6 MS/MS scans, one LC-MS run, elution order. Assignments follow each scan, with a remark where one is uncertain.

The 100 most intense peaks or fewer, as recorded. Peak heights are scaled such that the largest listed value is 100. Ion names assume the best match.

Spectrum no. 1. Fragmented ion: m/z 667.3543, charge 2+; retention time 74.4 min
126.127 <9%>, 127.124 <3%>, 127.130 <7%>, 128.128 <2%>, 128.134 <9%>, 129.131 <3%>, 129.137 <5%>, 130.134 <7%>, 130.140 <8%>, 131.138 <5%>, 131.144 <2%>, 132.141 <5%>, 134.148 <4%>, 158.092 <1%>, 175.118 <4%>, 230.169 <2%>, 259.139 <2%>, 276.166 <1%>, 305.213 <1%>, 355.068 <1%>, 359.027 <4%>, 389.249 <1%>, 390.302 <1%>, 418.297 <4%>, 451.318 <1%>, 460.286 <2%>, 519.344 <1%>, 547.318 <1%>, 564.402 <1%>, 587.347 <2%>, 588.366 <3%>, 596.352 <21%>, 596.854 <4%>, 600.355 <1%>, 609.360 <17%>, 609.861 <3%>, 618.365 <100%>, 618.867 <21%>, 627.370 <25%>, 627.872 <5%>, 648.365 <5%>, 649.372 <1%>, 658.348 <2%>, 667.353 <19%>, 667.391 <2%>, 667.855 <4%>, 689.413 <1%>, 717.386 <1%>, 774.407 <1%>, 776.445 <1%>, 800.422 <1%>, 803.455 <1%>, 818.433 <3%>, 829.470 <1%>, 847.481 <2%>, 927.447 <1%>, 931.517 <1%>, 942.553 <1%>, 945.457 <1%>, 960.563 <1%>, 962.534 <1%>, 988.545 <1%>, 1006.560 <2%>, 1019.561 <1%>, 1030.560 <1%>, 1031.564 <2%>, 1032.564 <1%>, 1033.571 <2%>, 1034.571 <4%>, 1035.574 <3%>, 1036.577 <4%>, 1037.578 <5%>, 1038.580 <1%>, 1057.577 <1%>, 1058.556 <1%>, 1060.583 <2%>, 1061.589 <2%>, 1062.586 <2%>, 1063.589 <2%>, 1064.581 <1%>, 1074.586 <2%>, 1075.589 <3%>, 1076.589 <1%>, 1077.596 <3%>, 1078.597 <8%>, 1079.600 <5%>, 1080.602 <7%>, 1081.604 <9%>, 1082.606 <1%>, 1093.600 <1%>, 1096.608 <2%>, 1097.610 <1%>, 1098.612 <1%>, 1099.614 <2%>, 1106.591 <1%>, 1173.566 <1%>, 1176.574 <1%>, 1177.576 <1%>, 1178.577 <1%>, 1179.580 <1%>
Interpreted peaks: 175.118 [y1 +R]; 276.166 [y2 +T]; 389.249 [y3 +I]; 460.286 [y4 +A]; 547.318 [y5 +S]; 648.365 [y6 +T]; 418.297 [b1 +[+304.2071]-L]; 519.344 [b2 +T]; 945.457 [b6]; 158.092 [y1-NH3]; 259.139 [y2-NH3]; 717.386 [y7-H3PO4]; 818.433 [y8-H3PO4]; 588.366 [b3-H3PO4]; 689.413 [b4-H3PO4]; 776.445 [b5-H3PO4]; 847.481 [b6-H3PO4]; 927.447 [b6-H2O]; 960.563 [b7-H3PO4]; 390.302 [a1]; 618.365 [precursor-H3PO4++]; 658.348 [precursor-H2O++]; 667.353 [precursor++]; 305.213 [tag ion]; 126.127 [reporter]; 127.124 [reporter]; 127.130 [reporter]; 128.128 [reporter]; 128.134 [reporter]; 129.131 [reporter]; 129.137 [reporter]; 130.134 [reporter]; 130.140 [reporter]; 131.138 [reporter]; 131.144 [reporter]; 132.141 [reporter]; 134.148 [reporter]; 618.867 [precursor-H3PO4++ 13C]; 649.372 [y6 13C]; 667.855 [precursor++ 13C]
Interpretation: [+304.2071]-LTS[+79.9663]TSAITR
Certainty: 75%
Also possible: [+304.2071]-LT[+79.9663]STSAITR, 20%
The doubt is over which residue is modified.

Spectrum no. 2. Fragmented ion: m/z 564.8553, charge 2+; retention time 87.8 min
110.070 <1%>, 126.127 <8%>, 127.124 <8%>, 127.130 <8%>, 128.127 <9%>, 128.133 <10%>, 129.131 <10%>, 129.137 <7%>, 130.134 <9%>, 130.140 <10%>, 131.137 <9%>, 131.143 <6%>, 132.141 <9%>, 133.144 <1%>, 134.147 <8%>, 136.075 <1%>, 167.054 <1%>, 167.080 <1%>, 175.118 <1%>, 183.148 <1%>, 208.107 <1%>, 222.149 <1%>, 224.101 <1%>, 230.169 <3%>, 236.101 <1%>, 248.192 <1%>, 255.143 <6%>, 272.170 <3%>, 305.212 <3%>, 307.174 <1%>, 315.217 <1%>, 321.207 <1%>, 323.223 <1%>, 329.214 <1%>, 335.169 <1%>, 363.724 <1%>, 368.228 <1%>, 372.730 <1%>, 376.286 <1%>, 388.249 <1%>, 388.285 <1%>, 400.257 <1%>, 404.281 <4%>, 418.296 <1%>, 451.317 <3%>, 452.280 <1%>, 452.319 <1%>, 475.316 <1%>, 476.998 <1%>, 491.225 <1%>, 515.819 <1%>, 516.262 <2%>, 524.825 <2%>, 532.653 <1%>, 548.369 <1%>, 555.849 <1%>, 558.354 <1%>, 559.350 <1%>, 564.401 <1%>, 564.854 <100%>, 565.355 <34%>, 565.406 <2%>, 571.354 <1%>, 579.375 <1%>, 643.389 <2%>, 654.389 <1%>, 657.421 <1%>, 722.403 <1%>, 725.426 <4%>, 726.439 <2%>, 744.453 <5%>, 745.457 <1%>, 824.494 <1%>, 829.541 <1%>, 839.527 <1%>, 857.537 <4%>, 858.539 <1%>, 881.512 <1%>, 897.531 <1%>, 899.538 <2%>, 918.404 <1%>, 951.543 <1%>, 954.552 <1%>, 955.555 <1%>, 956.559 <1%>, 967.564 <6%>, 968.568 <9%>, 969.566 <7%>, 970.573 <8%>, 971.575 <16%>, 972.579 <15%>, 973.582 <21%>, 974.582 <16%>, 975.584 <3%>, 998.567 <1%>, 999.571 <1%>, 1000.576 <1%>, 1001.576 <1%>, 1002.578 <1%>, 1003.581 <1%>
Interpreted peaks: 175.118 [y1 +R]; 272.170 [y2 +P]; 571.354 [y5 +VSL]; 654.389 [y6 +T[-18.0106]]; 725.426 [y7 +A]; 404.281 [b1 +[+304.2071]-V]; 475.316 [b2 +A]; 558.354 [b3 +T[-18.0106]]; 657.421 [b4 +V]; 744.453 [b5 +S]; 857.537 [b6 +L]; 255.143 [y2-NH3]; 368.228 [y3-NH3]; 726.439 [b5-H2O]; 839.527 [b6-H2O]; 376.286 [a1]; 829.541 [a6]; 555.849 [precursor-H2O++]; 564.854 [precursor++]; 305.212 [tag ion]; 126.127 [reporter]; 127.124 [reporter]; 127.130 [reporter]; 128.127 [reporter]; 128.133 [reporter]; 129.131 [reporter]; 129.137 [reporter]; 130.134 [reporter]; 130.140 [reporter]; 131.137 [reporter]; 131.143 [reporter]; 132.141 [reporter]; 133.144 [reporter]; 134.147 [reporter]; 565.355 [precursor++ 13C]; 745.457 [b5 13C]; 858.539 [b6 13C]
Interpretation: [+304.2071]-VAT[-18.0106]VSLPR
Certainty: 90%
Modified residues: a TMTpro tag on the N-terminus and dehydration on T3; Elemental formula: C45[13C]7H90N12[15N]2O13; Monoisotopic mass: 1127.6987 Da

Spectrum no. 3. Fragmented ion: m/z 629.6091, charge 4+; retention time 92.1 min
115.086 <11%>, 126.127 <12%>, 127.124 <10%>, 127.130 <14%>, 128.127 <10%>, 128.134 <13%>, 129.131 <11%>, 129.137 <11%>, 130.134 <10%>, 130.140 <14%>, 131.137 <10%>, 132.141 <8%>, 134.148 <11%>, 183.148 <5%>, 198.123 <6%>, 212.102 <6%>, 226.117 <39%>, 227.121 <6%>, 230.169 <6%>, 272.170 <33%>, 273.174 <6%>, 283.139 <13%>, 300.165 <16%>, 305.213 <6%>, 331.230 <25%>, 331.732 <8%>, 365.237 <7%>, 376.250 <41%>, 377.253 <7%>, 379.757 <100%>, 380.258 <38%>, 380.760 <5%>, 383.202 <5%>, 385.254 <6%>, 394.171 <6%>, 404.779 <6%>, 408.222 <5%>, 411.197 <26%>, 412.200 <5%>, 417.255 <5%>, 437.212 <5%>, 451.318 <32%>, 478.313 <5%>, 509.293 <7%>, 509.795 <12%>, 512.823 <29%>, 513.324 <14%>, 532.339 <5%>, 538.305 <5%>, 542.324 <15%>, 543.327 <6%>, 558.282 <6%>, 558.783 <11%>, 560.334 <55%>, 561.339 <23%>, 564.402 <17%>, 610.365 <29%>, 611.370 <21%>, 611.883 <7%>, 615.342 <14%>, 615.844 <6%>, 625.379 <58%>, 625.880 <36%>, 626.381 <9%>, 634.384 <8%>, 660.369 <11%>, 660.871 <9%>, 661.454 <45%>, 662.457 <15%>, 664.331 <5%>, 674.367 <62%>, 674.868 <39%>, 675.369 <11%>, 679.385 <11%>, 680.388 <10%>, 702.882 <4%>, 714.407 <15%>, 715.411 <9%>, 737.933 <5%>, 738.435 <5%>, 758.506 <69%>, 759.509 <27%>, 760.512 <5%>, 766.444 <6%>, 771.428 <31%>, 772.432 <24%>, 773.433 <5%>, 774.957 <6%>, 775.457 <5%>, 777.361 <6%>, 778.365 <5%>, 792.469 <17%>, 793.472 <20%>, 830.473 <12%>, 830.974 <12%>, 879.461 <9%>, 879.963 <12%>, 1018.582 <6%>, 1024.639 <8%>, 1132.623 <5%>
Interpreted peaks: 451.318 [y1 +K[+304.2071]]; 564.402 [y2 +L]; 661.454 [y3 +P]; 331.230 [y3++]; 758.506 [y4 +P]; 379.757 [y4++]; 376.250 [b1 +[+304.2071]-A]; 404.779 [b2++ +K[+304.2071]]; 478.313 [b3++ +F]; 674.367 [b6++ +S[+79.9663]PQ]; 879.461 [b10++]; 1024.639 [b4-H3PO4]; 512.823 [b4-H3PO4++]; 625.379 [b6-H3PO4++]; 737.933 [b8-H3PO4++]; 766.444 [b9-H3PO4++]; 830.473 [b10-H3PO4++]; 198.123 [internal PQ-CO]; 226.117 [internal PQ]; 283.139 [internal PQG]; 411.197 [internal QPQG]; 305.213 [tag ion]; 126.127 [reporter]; 127.124 [reporter]; 127.130 [reporter]; 128.127 [reporter]; 128.134 [reporter]; 129.131 [reporter]; 129.137 [reporter]; 130.134 [reporter]; 130.140 [reporter]; 131.137 [reporter]; 132.141 [reporter]; 134.148 [reporter]; 227.121 [internal PQ 13C]; 331.732 [y3++ 13C]; 377.253 [b1 13C]; 380.258 [y4++ 13C]; 380.760 [y4++ 13C2]; 412.200 [internal QPQG 13C]; 513.324 [b4-H3PO4++ 13C]; 625.880 [b6-H3PO4++ 13C]; 626.381 [b6-H3PO4++ 13C2]; 662.457 [y3 13C]; 674.868 [b6++ 13C]; 675.369 [b6++ 13C2]; 738.435 [b8-H3PO4++ 13C]; 759.509 [y4 13C]; 760.512 [y4 13C2]; 830.974 [b10-H3PO4++ 13C]; 879.963 [b10++ 13C]
Interpretation: [+304.2071]-AK[+304.2071]FS[+79.9663]PQPQGQPPLK[+304.2071]
Certainty: 98%
Modified residues: a TMTpro tag on the N-terminus, a TMTpro tag on K2, phosphorylation on S4 and a TMTpro tag on K14; Elemental formula: C94[13C]21H187N22[15N]6O31P; Monoisotopic mass: 2514.4181 Da

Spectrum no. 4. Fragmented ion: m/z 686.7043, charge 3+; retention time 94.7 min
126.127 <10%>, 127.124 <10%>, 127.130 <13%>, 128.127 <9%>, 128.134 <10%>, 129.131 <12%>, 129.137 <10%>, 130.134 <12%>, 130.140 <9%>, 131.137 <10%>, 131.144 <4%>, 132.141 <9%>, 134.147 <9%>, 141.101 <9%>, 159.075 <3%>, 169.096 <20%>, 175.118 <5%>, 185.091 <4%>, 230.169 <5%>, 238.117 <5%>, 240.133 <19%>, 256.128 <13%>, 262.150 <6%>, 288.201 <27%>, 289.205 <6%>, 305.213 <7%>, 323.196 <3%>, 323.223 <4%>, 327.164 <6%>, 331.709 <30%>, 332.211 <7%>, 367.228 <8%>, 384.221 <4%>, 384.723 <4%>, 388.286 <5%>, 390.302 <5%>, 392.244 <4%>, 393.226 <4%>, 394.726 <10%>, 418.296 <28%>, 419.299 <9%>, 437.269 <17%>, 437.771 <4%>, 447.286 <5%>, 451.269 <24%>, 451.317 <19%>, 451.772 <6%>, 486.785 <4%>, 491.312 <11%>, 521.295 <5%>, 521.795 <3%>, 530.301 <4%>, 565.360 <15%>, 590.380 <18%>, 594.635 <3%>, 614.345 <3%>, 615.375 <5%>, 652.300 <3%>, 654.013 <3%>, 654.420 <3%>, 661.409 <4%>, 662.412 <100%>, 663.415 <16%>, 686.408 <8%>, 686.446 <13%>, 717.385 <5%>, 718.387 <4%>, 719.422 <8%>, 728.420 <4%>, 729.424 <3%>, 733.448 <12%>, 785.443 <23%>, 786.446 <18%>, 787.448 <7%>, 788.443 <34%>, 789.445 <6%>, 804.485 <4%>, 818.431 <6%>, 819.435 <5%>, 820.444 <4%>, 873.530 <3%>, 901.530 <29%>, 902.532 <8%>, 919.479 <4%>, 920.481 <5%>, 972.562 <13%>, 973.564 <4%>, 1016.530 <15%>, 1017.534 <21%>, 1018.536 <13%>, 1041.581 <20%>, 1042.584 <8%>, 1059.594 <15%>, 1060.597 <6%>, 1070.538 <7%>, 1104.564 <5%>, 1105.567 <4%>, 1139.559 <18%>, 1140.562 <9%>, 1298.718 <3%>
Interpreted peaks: 451.317 [y1 +K[+304.2071]]; 565.360 [y2 +N]; 662.412 [y3 +P]; 331.709 [y3++]; 733.448 [y4 +A]; 367.228 [y4++]; 804.485 [y5 +A]; 901.530 [y6 +P]; 451.269 [y6++]; 530.301 [y8++ +AS]; 392.244 [b1 +[+304.2071]-S]; 491.312 [b2 +V]; 590.380 [b3 +V]; 719.422 [b4 +E]; 1070.538 [b7 +S[+79.9663]IA]; 323.196 [y3-NH3++]; 788.443 [b5-H3PO4]; 972.562 [b7-H3PO4]; 1139.559 [b8-H2O]; 1298.718 [b11-H3PO4]; 141.101 [internal PA-CO]; 159.075 [internal AS]; 169.096 [internal PA]; 185.091 [internal SP]; 238.117 [internal ASP-H2O]; 240.133 [internal PAA]; 256.128 [internal ASP]; 327.164 [internal ASPA]; 305.213 [tag ion]; 126.127 [reporter]; 127.124 [reporter]; 127.130 [reporter]; 128.127 [reporter]; 128.134 [reporter]; 129.131 [reporter]; 129.137 [reporter]; 130.134 [reporter]; 130.140 [reporter]; 131.137 [reporter]; 131.144 [reporter]; 132.141 [reporter]; 134.147 [reporter]; 332.211 [y3++ 13C]; 451.772 [y6++ 13C]; 663.415 [y3 13C]; 789.445 [b5-H3PO4 13C]; 902.532 [y6 13C]; 973.564 [b7-H3PO4 13C]; 1140.562 [b8-H2O 13C]
Interpretation: [+304.2071]-SVVES[+79.9663]IASPAAPNK[+304.2071]
Certainty: 99%
Modified residues: a TMTpro tag on the N-terminus, phosphorylation on S5 and a TMTpro tag on K14; Elemental formula: C75[13C]14H151N18[15N]4O30P; Monoisotopic mass: 2057.1055 Da

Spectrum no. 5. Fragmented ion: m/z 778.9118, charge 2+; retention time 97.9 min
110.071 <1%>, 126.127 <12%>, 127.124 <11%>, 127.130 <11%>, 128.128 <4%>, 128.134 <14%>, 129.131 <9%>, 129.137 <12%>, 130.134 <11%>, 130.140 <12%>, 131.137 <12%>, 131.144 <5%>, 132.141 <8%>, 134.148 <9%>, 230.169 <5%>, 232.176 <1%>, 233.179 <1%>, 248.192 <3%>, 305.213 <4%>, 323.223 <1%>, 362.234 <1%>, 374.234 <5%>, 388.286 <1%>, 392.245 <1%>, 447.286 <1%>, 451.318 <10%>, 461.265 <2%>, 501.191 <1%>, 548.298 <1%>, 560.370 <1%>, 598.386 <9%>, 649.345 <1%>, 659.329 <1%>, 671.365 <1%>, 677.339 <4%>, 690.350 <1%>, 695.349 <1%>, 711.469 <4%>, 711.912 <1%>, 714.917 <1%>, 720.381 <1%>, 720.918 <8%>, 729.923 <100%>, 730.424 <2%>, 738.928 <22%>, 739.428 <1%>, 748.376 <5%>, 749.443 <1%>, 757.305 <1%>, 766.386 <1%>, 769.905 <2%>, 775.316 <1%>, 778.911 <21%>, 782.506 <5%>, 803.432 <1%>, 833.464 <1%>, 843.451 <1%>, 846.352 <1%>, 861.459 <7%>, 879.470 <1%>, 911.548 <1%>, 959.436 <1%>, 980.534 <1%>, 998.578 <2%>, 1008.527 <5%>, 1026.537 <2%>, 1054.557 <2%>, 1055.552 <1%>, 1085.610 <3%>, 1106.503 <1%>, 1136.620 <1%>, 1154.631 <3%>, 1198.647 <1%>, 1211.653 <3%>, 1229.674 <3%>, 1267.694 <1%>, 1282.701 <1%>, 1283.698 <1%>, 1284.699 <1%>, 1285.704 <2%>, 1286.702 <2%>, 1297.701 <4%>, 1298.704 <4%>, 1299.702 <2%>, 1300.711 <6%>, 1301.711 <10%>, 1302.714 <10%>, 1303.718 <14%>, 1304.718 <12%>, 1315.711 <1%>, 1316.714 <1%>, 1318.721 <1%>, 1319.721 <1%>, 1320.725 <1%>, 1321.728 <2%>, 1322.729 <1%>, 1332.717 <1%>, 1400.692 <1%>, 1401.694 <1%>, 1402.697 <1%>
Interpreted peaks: 451.318 [y1 +K[+304.2071]]; 598.386 [y2 +F]; 711.469 [y3 +L]; 782.506 [y4 +A]; 911.548 [y5 +E]; 998.578 [y6 +S]; 1085.610 [y7 +S]; 775.316 [b4]; 846.352 [b5 +A]; 959.436 [b6 +L]; 1106.503 [b7 +F]; 461.265 [b2-H3PO4]; 548.298 [b3-H3PO4]; 677.339 [b4-H3PO4]; 757.305 [b4-H2O]; 748.376 [b5-H3PO4]; 861.459 [b6-H3PO4]; 1008.527 [b7-H3PO4]; 729.923 [precursor-H3PO4++]; 769.905 [precursor-H2O++]; 778.911 [precursor++]; 305.213 [tag ion]; 126.127 [reporter]; 127.124 [reporter]; 127.130 [reporter]; 128.128 [reporter]; 128.134 [reporter]; 129.131 [reporter]; 129.137 [reporter]; 130.134 [reporter]; 130.140 [reporter]; 131.137 [reporter]; 131.144 [reporter]; 132.141 [reporter]; 134.148 [reporter]; 730.424 [precursor-H3PO4++ 13C]
Interpretation: [+304.2071]-S[+79.9663]SSEALFK[+304.2071]
Certainty: 98%
Modified residues: a TMTpro tag on the N-terminus, phosphorylation on S1 and a TMTpro tag on K8; Elemental formula: C54[13C]14H112N11[15N]4O23P; Monoisotopic mass: 1555.8144 Da

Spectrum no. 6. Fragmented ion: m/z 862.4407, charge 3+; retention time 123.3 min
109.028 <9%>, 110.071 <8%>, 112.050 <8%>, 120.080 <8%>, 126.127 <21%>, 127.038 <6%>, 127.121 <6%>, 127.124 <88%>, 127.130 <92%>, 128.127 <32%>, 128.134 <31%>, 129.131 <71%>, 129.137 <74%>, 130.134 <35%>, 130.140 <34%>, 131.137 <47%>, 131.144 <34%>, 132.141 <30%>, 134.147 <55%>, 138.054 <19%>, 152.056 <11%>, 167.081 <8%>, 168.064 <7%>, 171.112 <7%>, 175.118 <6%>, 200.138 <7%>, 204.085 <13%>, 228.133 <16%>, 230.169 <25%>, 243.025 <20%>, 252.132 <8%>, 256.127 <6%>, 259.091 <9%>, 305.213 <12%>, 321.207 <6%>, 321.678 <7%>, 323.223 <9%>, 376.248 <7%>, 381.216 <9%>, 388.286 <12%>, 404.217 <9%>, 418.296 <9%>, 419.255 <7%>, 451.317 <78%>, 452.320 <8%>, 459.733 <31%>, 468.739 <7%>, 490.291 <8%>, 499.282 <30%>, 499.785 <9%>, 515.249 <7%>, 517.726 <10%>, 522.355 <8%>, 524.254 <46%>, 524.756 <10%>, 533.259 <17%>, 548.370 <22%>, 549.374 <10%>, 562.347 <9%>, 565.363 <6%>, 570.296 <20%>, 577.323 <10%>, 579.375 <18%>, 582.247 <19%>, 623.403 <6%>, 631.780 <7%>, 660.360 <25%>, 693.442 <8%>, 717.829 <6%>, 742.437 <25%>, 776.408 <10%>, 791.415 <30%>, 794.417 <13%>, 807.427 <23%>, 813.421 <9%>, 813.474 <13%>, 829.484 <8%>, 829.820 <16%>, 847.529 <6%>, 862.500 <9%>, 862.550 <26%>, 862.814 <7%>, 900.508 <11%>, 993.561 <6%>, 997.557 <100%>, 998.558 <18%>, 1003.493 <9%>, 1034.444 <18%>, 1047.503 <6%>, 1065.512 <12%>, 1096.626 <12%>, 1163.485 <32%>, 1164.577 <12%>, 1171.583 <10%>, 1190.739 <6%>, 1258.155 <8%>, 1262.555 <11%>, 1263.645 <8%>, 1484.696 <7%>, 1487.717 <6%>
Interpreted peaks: 451.317 [y1 +K[+304.2071]]; 579.375 [y2 +Q]; 742.437 [y3 +Y]; 813.474 [y4 +A]; 900.508 [y5 +S]; 997.557 [y6 +P]; 499.282 [y6++]; 1096.626 [y7 +V]; 419.255 [b1 +[+304.2071]-N]; 490.291 [b2 +A]; 577.323 [b3 +S]; 1034.444 [b6 +T[+79.9663]FE]; 1163.485 [b7 +E]; 1262.555 [b8 +V]; 562.347 [y2-NH3]; 660.360 [b4-H3PO4]; 807.427 [b5-H3PO4]; 1065.512 [b7-H3PO4]; 1164.577 [b8-H3PO4]; 1263.645 [b9-H3PO4]; 256.127 [internal PSA]; 120.080 [immonium F]; 305.213 [tag ion]; 126.127 [reporter]; 127.121 [reporter]; 127.124 [reporter]; 127.130 [reporter]; 128.127 [reporter]; 128.134 [reporter]; 129.131 [reporter]; 129.137 [reporter]; 130.134 [reporter]; 130.140 [reporter]; 131.137 [reporter]; 131.144 [reporter]; 132.141 [reporter]; 134.147 [reporter]; 452.320 [y1 13C]; 499.785 [y6++ 13C]; 998.558 [y6 13C]
Interpretation: [+304.2071]-NAST[+79.9663]FEEVVQVPSAYQK[+304.2071]
Certainty: 90%
Also possible: [+304.2071]-NAS[+79.9663]TFEEVVQVPSAYQK[+304.2071], 5%
The doubt is over which residue is modified.
Modified residues: a TMTpro tag on the N-terminus, phosphorylation on T4 and a TMTpro tag on K17; Elemental formula: C100[13C]14H180N23[15N]4O38P; Monoisotopic mass: 2584.3071 Da

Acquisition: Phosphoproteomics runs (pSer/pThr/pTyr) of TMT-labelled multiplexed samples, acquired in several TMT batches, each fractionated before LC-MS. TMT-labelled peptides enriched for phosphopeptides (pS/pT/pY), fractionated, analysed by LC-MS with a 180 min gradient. Conditions of this sample: fraction: 1. Cleaved with trypsin. Fragmented by HCD.